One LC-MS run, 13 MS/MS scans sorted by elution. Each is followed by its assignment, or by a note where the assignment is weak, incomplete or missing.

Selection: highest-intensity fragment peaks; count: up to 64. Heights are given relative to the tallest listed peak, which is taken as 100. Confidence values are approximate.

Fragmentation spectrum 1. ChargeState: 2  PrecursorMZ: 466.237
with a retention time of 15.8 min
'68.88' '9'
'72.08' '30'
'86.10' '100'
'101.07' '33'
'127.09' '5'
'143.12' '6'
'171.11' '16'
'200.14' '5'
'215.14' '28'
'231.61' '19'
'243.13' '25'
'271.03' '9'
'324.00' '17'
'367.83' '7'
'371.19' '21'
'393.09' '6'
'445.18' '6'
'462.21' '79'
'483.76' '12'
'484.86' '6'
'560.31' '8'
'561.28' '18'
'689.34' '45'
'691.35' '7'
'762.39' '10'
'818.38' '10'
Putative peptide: IEQVPCSR
Chance of being right: 98%
Theoretical neutral mass: 930.4593 Da
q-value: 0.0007
Stretches of unproven order: P5-R8
Peak labels:
72.08,imm. V
86.10,imm. L/I
101.07,imm. Q
215.14,a2
231.61,y4 2+
243.13,b2
371.19,b3
445.18,y4-NH3
462.21,y4
561.28,y5
689.34,y6
818.38,y7

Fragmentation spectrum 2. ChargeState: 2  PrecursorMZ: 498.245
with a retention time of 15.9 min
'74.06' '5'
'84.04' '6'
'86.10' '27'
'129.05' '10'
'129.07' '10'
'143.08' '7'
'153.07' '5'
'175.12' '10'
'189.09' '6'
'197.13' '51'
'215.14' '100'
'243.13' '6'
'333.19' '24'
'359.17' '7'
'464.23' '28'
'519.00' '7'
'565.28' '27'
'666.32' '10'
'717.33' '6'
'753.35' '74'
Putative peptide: EISTTMSAR
Chance of being right: 99%
Theoretical neutral mass: 994.4753 Da
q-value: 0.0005
Stretches of unproven order: E1-I2, S7-A8
Peak labels:
74.06,imm. T
84.04,imm. E-H2O
86.10,imm. L/I
175.12,y1
189.09,internal-ST
215.14,a2
243.13,b2
333.19,y3
464.23,y4
565.28,y5
666.32,y6
753.35,y7

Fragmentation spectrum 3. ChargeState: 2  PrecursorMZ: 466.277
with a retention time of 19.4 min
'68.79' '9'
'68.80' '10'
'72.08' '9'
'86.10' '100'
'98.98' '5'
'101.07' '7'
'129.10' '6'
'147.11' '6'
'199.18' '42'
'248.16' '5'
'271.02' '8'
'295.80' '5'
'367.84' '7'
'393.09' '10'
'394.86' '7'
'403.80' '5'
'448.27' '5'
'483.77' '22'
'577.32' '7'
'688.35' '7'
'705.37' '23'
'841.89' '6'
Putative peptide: LLQETVTK
Chance of being right: 99%
Theoretical neutral mass: 930.5386 Da
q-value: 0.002
Taxon: Xenopus laevis
Stretches of unproven order: T5-V6
Peak labels:
72.08,imm. V
86.10,imm. L/I
101.07,imm. Q
129.10,y1-H2O
147.11,y1
199.18,a2
248.16,y2
448.27,y4
577.32,y5
688.35,y6-NH3
705.37,y6

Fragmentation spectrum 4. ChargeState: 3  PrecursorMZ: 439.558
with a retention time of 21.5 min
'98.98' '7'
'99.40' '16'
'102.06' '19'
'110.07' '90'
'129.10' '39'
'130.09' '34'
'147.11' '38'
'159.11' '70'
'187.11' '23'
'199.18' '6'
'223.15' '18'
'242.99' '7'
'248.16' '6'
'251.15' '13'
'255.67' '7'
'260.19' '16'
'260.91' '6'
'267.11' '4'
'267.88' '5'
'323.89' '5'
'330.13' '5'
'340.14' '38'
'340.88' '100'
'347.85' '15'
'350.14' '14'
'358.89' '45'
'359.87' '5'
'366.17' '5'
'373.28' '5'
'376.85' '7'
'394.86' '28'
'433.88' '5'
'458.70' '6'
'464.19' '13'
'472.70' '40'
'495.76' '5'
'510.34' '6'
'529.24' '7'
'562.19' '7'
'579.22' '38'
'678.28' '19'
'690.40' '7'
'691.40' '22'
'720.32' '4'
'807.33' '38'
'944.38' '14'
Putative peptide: (pyro)-QTNHDVEHIIK
Chance of being right: 99%
Theoretical neutral mass: 1315.6521 Da
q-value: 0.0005
Stretches of unproven order: Q1-N3
Peak labels:
102.06,imm. E
110.07,imm. H
129.10,y1-H2O
130.09,y1-NH3
147.11,y1
223.15,internal-HI-CO
251.15,internal-HI
255.67,y4 2+
260.19,y2
366.17,internal-VEH
373.28,y3
433.88,p-NH3 3+
464.19,b4
472.70,b8 2+
495.76,y8 2+
510.34,y4
529.24,b9 2+
562.19,b5-NH3
579.22,b5
678.28,b6
807.33,b7
944.38,b8

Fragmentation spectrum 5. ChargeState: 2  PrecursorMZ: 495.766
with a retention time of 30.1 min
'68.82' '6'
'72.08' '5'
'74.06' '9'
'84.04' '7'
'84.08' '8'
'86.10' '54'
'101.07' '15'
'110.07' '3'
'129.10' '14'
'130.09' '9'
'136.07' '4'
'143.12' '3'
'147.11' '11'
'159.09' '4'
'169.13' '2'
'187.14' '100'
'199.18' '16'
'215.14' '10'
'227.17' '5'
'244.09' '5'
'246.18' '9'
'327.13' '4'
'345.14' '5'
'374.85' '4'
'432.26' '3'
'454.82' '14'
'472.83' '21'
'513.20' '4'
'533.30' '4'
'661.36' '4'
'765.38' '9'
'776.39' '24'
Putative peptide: TIDQTWVK
Chance of being right: 99%
Theoretical neutral mass: 989.5182 Da
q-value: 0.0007
Taxon: Xenopus laevis
Stretches of unproven order: T1-I2
Peak labels:
72.08,imm. V
74.06,a1
84.04,imm. Q-NH3
84.08,imm. K-NH3
86.10,imm. L/I
101.07,imm. Q
129.10,y1-H2O
130.09,y1-NH3
147.11,y1
159.09,imm. W
187.14,a2
215.14,b2
244.09,internal-DQ
246.18,y2
327.13,internal-DQT-H2O
345.14,internal-DQT
432.26,y3
533.30,y4
661.36,y5
776.39,y6

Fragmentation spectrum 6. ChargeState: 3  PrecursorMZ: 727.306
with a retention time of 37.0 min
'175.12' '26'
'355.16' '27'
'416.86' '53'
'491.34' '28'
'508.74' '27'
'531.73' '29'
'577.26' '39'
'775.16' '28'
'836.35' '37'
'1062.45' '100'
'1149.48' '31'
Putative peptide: ADTAGESGGEGVSPEQMSEGER
Chance of being right: 60%
Peak labels:
175.12,y1
355.16,internal-PEQ
531.73,y9 2+
577.26,y5
836.35,y7
1062.45,y9
1149.48,y10

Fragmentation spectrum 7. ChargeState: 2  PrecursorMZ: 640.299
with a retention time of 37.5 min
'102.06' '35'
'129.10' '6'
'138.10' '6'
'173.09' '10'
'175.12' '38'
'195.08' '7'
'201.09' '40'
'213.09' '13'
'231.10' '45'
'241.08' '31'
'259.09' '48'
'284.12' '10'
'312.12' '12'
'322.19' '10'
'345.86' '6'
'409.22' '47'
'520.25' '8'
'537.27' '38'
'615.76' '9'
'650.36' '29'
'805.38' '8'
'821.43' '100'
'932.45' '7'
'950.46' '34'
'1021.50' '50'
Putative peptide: EEAEGNLQSFR
Chance of being right: 99%
Theoretical neutral mass: 1278.5840 Da
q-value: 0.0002
Stretches of unproven order: G5-N6
Peak labels:
102.06,a1
173.09,internal-EA-CO
175.12,y1
201.09,internal-EA
231.10,a2
241.08,b2-H2O
259.09,b2
312.12,b3-H2O
322.19,y2
409.22,y3
520.25,y4-NH3
537.27,y4
650.36,y5
821.43,y7
932.45,y8-H2O
950.46,y8
1021.50,y9

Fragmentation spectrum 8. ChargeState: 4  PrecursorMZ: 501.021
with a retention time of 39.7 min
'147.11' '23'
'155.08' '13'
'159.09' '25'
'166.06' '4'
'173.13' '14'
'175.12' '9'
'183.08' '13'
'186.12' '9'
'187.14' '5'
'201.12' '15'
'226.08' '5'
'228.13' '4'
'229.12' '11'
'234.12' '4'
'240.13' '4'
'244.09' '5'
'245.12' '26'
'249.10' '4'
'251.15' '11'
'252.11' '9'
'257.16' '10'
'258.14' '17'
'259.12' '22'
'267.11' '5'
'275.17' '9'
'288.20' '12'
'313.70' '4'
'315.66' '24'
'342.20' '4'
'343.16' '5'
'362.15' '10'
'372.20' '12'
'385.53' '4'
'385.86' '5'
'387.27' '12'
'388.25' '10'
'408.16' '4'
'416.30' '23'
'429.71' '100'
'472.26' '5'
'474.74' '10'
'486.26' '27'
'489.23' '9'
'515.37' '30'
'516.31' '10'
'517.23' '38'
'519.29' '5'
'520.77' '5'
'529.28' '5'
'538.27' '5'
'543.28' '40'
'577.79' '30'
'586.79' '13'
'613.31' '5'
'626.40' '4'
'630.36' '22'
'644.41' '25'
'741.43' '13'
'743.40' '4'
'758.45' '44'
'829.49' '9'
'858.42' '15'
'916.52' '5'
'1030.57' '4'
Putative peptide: HNQHLLDLNSANEVLRK
Chance of being right: 99%
Theoretical neutral mass: 2000.0552 Da
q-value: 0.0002
Stretches of unproven order: H1-N2, Q3-H4, L15-R16
Peak labels:
147.11,y1
201.12,internal-LD-CO
226.08,internal-NE-H2O
228.13,internal-LN
229.12,internal-LD
244.09,internal-NE
251.15,internal-HL
252.11,b2
259.12,b4 2+
313.70,y5-H2O 2+
315.66,b5 2+
342.20,internal-LLD
343.16,internal-DLN
362.15,b3-H2O
372.20,b6 2+
416.30,y3
429.71,b7 2+
486.26,b8 2+
489.23,a4
515.37,y4
517.23,b4
543.28,b9 2+
577.79,b10-H2O 2+
586.79,b10 2+
613.31,b11-H2O 2+
626.40,y5-H2O
644.41,y5
741.43,y6-NH3
743.40,b6
758.45,y6
829.49,y7
858.42,b7
916.52,y8
1030.57,y9

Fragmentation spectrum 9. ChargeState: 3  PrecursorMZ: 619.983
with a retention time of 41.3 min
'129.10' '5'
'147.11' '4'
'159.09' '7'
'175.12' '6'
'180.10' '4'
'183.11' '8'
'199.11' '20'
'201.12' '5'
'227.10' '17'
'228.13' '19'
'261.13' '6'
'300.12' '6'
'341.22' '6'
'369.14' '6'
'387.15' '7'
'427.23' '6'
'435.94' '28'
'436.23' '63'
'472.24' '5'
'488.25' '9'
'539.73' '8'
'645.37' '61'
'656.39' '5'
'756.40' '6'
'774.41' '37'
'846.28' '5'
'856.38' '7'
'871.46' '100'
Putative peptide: GAVLM(ox)PSDSLPEGSVQVR
Chance of being right: 90%
Theoretical neutral mass: 1856.9302 Da
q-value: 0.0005
Stretches of unproven order: G1-V3, P6-L10, G13-V17
Peak labels:
175.12,y1
183.11,internal-SL-H2O
199.11,internal-PE-CO
201.12,internal-SL
227.10,internal-PE
228.13,b3
261.13,internal-LM(ox)
300.12,internal-PSD
341.22,b4
387.15,internal-PSDS
427.23,y8-H2O 2+
436.23,y8 2+
488.25,b5
645.37,y6
756.40,y7-H2O
774.41,y7
856.38,b9-H2O
871.46,y8

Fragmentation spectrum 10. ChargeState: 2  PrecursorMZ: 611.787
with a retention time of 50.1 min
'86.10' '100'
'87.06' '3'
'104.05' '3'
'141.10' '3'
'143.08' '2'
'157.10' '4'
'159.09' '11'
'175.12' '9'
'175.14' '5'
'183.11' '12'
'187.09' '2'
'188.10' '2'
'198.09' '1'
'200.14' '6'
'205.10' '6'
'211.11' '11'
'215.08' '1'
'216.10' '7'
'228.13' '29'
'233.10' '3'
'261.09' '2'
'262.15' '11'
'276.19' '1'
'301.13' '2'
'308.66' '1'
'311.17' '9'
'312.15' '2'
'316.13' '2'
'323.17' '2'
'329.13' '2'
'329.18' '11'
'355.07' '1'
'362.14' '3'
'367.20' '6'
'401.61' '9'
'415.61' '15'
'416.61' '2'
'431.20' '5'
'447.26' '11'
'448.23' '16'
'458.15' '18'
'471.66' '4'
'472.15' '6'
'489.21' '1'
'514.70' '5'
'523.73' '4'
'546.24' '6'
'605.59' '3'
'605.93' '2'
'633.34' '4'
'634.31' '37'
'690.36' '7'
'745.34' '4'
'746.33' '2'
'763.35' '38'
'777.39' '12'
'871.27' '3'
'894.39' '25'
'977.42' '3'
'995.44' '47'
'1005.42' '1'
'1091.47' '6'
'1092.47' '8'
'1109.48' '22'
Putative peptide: INTMEWWSR
Chance of being right: 99%
Theoretical neutral mass: 1221.5601 Da
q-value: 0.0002
Stretches of unproven order: none
Peak labels:
86.10,imm. L/I
87.06,imm. N
104.05,imm. M
159.09,imm. W
175.12,y1
188.10,internal-NT-CO
198.09,internal-NT-H2O
200.14,a2
205.10,internal-TM-CO
211.11,b2-NH3
215.08,internal-TM-H2O
216.10,internal-NT
228.13,b2
233.10,internal-TM
261.09,internal-ME
262.15,y2
311.17,b3-H2O
312.15,b3-NH3
316.13,internal-EW
329.18,b3
362.14,internal-TME
431.20,y3-NH3
448.23,y3
546.24,y8-H2O 2+
634.31,y4
745.34,y5-H2O
746.33,y5-NH3
763.35,y5
894.39,y6
977.42,y7-H2O
995.44,y7
1091.47,y8-H2O
1092.47,y8-NH3
1109.48,y8

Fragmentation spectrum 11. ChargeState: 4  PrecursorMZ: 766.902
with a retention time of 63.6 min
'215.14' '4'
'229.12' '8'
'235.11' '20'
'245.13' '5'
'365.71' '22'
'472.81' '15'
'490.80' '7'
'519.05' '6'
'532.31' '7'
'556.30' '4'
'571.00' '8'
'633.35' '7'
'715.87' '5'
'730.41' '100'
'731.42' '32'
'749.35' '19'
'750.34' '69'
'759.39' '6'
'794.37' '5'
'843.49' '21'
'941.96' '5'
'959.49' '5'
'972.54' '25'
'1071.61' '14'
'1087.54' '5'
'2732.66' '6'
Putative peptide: AYTDPFVQAEKPGLAYEIVELPTGSAGIK
Chance of being right: 45%
Competing matches: AYTDPFVQAEKPGLAYELVELPTGSAGIK (prob. 45%)
I/L variants: identical fragment masses.
Peak labels for the first candidate:
229.12,internal-VE
235.11,b2
245.13,internal-PF
365.71,y8 2+
532.31,y6
633.35,y7
730.41,y8
759.39,b14 2+
794.37,b7
843.49,y9
972.54,y10
1071.61,y11

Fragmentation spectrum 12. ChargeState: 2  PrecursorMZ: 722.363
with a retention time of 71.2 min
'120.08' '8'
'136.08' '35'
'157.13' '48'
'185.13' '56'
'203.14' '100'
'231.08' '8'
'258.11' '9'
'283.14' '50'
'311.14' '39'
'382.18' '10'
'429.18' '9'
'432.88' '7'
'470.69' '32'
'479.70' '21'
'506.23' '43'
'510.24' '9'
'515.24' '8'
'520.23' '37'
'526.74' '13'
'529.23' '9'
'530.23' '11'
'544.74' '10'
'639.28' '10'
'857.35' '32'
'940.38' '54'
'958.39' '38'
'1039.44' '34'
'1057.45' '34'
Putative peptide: YFAQEAM(ox)TVLALA
Chance of being right: 99%
Theoretical neutral mass: 1442.7116 Da
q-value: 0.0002
Stretches of unproven order: Y1-F2, A6-M7, L10-A11, L12-A13
Peak labels:
120.08,imm. F
136.08,imm. Y
185.13,y2-H2O
203.14,y2
258.11,internal-QE
283.14,a2
311.14,b2
382.18,b3
510.24,b4
639.28,b5
857.35,b7
940.38,b8-H2O
958.39,b8
1039.44,b9-H2O
1057.45,b9

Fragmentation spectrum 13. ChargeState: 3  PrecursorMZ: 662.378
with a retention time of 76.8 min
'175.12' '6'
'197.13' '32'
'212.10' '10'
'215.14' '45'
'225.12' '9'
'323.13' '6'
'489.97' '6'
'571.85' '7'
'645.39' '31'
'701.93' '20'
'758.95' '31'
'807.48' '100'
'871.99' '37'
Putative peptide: EIEPNLFLRPFLEVIR
Chance of being right: 90%
Theoretical neutral mass: 1984.1146 Da
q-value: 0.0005
Stretches of unproven order: E1-I2, L8-I15
Peak labels:
175.12,y1
212.10,internal-PN
215.14,a2
225.12,b2-H2O
571.85,y9 2+
645.39,y10 2+
701.93,y11 2+
758.95,y12 2+
807.48,y13 2+
871.99,y14 2+

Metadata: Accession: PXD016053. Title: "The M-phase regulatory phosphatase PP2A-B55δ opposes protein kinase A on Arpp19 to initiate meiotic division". Source species: Xenopus laevis. The proteins underwent trypsin digestion. MS instrument: Q Exactive Plus.